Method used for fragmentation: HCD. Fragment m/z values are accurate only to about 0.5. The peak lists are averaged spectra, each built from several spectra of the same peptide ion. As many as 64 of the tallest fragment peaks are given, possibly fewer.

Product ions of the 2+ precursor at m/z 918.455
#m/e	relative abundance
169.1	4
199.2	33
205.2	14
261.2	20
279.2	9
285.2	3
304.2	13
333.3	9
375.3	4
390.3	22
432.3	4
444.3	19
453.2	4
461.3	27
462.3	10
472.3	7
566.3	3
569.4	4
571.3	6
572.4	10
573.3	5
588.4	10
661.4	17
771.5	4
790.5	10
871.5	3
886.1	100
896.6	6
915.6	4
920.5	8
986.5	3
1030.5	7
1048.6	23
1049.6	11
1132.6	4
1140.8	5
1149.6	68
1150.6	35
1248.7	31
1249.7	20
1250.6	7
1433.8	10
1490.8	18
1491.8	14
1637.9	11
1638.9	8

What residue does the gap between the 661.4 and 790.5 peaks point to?
Difference 129.1, in line with glutamate (E) (residue mass 129.0).

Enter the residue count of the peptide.
Residue count: 17.

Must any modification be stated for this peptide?
Nope.

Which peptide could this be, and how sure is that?
VVFGGQVTEEEAESLNK (very high)

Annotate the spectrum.
261.2 y2, 461.3 y4, 661.4 y6, 790.5 y7, 1048.6 y9, 1149.6 y10, 1248.7 y11, 1433.8 y13, 1490.8 y14, 1637.9 y15, 199.2 b2, 588.4 b6, 444.3 y4-NH3, 572.4 y5-H2O, 1030.5 y9-H2O, 1132.6 y10-NH3, 566.3 y10-H2O^2, 571.3 b6-NH3, 771.5 b8-NH3, 375.3 a4, 432.3 a5, 462.3 y4 iso1, 1049.6 y9 iso1, 1150.6 y10 iso1, 1249.7 y11 iso1, 1491.8 y14 iso1, 1638.9 y15 iso1